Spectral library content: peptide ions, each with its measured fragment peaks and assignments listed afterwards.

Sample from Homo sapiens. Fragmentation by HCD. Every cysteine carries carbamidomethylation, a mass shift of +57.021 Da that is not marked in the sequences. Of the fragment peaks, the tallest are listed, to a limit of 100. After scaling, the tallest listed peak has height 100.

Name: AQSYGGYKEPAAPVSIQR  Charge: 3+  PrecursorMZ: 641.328
120.0804 7
129.0655 10
129.1019 69
130.0858 8
136.0754 34 imm Y
147.1126 16
158.0923 6 y1-NH3
159.0914 29
166.0495 12
169.0970 10
169.1332 19
171.0763 9
173.1282 35
175.1186 30 y1
183.0762 29 b2-NH3
189.0866 11
197.1283 10
200.1026 47 b2
201.1230 36
211.1074 7
216.0978 6
217.0810 10
223.1074 10
229.1541 100
230.0803 10
232.1399 9
240.1337 13 int(PAA)
247.1076 8
252.0980 6
255.1442 11
261.1341 32
265.1182 7
269.1242 7 b3-H2O
270.1088 6 b3-NH3
272.1717 10
278.1143 7 int(YGG)
285.0871 6
287.1343 11 b3
292.1661 8
298.1388 6 int(EPA)
300.1910 22 int(VSI)
302.1134 8
330.2025 9
337.1500 26
338.1832 7
346.1767 8
350.2101 35 y6^2
365.1460 9 int(SYGG)
399.2613 6
416.2624 9 y3
426.1984 8
500.2100 10
503.2924 44 y4
509.2361 7
513.7667 8
527.2495 10
533.2586 15
535.2554 9
545.7607 20
571.3436 24
572.2948 8
575.3166 21
577.3252 22
602.3600 23 y5
608.8622 6
631.8104 12
632.3101 14
655.3394 21
693.3671 13
699.4134 97 y6
719.3934 7
720.3977 10
737.3951 8
752.4387 6 y7-H2O
764.4155 17
767.3508 6
770.4489 26 y7
774.3879 6
785.3472 13
821.4519 12
841.5007 11
861.9426 14 y16^2
864.4540 10
879.4482 23
883.5009 7
931.4802 6
932.4840 11
938.4641 9
938.5595 94
979.5298 12
984.4617 11
1019.5182 11
1020.5031 15
1053.6152 9
1065.5370 6
1067.6072 21
1081.6528 7
1098.6062 7
1142.5916 7
1143.5977 14
Confidence: 0.99

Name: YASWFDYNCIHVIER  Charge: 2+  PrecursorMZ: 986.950
136.0756 32 imm Y
159.0914 50 imm W
175.1187 63 y1
187.0865 5
201.1233 4
207.1119 31 a2
228.1126 10
235.1066 34 b2
246.1236 28 int(SW-CO)
251.1495 5 int(IH)
256.1085 4 int(SW-H2O)
274.1185 39 int(SW)
304.1284 12 b3-H2O
304.1616 33 y2
306.1600 9
322.1389 35 b3
327.1429 5
350.2176 4 int(IHV)
363.0963 12
417.2446 74 y3
432.1563 4
449.1810 4 int(WFD)
462.2125 5
480.2247 14 a4
490.2087 16 b4-H2O
508.2223 10 b4
516.3142 67 y4
536.2128 5 int(SWFD)
556.3118 4
602.2998 14 y9^2
635.3421 4
636.3467 5 y5-NH3
653.3712 67 y5
659.8097 6 y10^2
693.3123 16
725.3307 4
733.3444 16 y11^2
755.8824 4
766.4553 25 y6
770.3091 5 b6
784.9249 5
785.4208 16
787.3687 4
806.3961 13
817.8769 9 y12-NH3^2
826.3849 17 y12^2
826.8927 19 y12^2 13C
841.4727 5
860.8987 4 y13-H2O^2
865.4359 4
869.9020 21 y13^2
905.9150 6
919.4831 4
924.9314 4
925.4453 5
926.4921 31 y7
927.4822 16
943.4543 4
946.9622 4
948.8973 5
954.4585 5
954.9458 4
956.4802 6
962.4919 4
964.9899 4
965.4655 11
965.9827 13
969.4685 5
972.4897 4
976.9849 5
977.4852 10
978.4545 12
978.9474 15
990.1614 4
1020.5249 5
1040.5302 50 y8
1042.5242 14
1071.9958 4
1098.4464 4
1103.5493 4
1161.6200 5
1186.5798 4 y9-NH3
1203.5946 74 y9
1301.6097 10 y10-NH3
1318.6223 100 y10
1429.6542 4
1448.6567 4 y11-NH3
1456.6865 10
1457.6189 15
1465.6862 83 y11
1497.7234 10
1556.6592 4 b12
1558.6936 4
1585.7662 5
1651.7607 5 y12
1652.7826 12
1738.7582 9
1739.7981 11
1797.8462 9
1800.8326 5
Confidence: 0.90

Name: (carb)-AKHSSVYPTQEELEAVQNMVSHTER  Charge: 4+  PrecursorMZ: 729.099
201.0867 9 int(EA)
201.1234 15
215.1391 8 int(EL-CO)
225.0979 13 int(HS)
229.1178 15
240.0979 7 int(QE-H2O)
241.0818 8 int(EE-H2O)
243.1085 9 int(QN)
243.1347 12 int(EL)
258.1080 8 int(QE)
259.0919 9 int(EE)
286.1384 14
309.1554 15 int(PTQ-H2O)
314.1707 10 int(LEA)
327.1663 16 int(PTQ)
354.1658 12 int(EEL-H2O)
363.1761 8 b3-NH3
372.1766 8 int(EEL)
380.2036 8 b3
386.1920 7
387.1498 8 int(QEE)
394.7043 11
405.2089 23 y3
428.2089 7
456.2068 15 int(PTQE)
487.2315 8 y8^2
535.3241 8
536.2567 11 b5-H2O
542.2642 33 y4
542.7493 16 y9-NH3^2
543.2605 13
551.2575 13 y9^2
554.2635 12 b5
567.2425 7
574.2571 13
585.2507 15 int(PTQEE)
592.3227 11
600.7917 15 y10^2
610.3287 10
612.2643 7
618.3013 7
625.3433 9 a6
627.3011 10 b11-H2O^2
628.2949 11
629.2988 84 y5
635.3260 40 b6-H2O
636.3138 49
653.3358 44 b6
691.8218 13 b12-H2O^2
692.3206 17 b12-NH3^2
694.3238 14
698.3766 9
699.9987 17 y18^3
700.3292 24 y18^3 13C
700.6733 11
700.8316 32 b12^2
707.3433 8
713.0061 7
713.3419 12
720.3418 9
724.8525 11
725.1031 10
755.3687 8
757.3719 35 b13^2
773.3891 34
781.3656 9
788.4077 12 a7
798.3862 8 b7-H2O
799.3677 34 b7-NH3
811.4718 7
812.8898 10 b14-H2O^2
813.3816 13 b14-NH3^2
816.3985 100 b7
821.8926 24 b14^2
827.3918 8
859.4074 35 y7
877.9077 9 y15-NH3^2
886.4178 33 y15^2
898.4169 14 b16-NH3^2
912.4371 12
940.5088 8
941.9323 21 y16-NH3^2
950.4502 17 y16^2
973.4495 54 y8
996.4919 11 b9-H2O
997.4767 14 b9-NH3
1000.9655 10 y17^2
1005.9595 9
1006.4611 17
1014.4989 7 b9
1025.5231 7
1041.5577 11
1049.4973 16 y18^2
1049.9972 26 y18^2 13C
1084.4735 14 y9-NH3
1101.5112 54 y9
1200.5801 26 y10
1229.6224 22
1271.6139 25 b11
1400.6526 16 b12
Confidence: 0.98